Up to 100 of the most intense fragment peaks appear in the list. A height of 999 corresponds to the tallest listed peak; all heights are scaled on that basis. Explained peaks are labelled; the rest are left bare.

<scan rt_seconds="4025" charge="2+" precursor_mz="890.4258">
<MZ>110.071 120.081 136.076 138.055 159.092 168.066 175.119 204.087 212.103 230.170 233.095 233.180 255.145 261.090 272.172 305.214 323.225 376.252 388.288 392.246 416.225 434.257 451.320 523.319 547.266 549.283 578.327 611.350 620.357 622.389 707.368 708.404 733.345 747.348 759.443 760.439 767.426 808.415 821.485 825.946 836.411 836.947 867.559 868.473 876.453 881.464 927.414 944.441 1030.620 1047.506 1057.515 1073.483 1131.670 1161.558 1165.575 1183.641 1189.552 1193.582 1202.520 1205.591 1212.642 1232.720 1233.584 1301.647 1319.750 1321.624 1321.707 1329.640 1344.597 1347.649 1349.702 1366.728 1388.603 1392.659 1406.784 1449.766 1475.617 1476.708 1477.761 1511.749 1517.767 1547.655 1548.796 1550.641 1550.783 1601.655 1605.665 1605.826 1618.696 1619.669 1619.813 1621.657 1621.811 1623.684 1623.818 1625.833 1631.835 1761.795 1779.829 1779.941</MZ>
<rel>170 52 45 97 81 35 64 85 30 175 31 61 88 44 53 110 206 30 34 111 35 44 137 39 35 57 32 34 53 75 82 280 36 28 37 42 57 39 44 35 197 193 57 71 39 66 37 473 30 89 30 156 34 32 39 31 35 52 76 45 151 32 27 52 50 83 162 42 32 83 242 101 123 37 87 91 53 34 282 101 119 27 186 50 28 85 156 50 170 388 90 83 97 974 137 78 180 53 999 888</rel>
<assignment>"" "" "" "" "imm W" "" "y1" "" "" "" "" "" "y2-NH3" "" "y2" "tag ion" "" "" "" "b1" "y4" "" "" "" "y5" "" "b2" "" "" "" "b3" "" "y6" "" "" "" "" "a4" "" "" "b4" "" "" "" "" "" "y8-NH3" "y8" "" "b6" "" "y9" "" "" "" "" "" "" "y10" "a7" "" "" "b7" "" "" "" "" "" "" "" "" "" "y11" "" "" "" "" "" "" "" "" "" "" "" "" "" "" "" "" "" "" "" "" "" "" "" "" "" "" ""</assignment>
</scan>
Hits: {"[TMTpro]-SWEEPNWMGSPR": 0.99}
PTMs: a TMTpro tag on the N-terminus | Formula: C73[13C]7H115N19[15N]2O23S | Calculated monoisotopic mass: 1778.8371 Da | Mass error: -0.0 ppm | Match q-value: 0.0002 | Observed mass: 1778.837 Da | Order taken from the database: P5-N6, G9-S10

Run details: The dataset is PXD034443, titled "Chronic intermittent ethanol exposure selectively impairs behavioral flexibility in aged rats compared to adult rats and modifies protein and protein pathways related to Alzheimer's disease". This one is from Rattus norvegicus. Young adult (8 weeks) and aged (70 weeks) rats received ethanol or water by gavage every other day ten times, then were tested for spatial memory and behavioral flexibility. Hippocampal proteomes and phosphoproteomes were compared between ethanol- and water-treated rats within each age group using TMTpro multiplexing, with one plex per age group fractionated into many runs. Sample conditions: material: hippocampus; time: young adult (8 weeks old at start); tmt mix: ethanol gavage and water gavage rats; fraction: 23. Digestion was done with trypsin. Instrument | Q Exactive HF.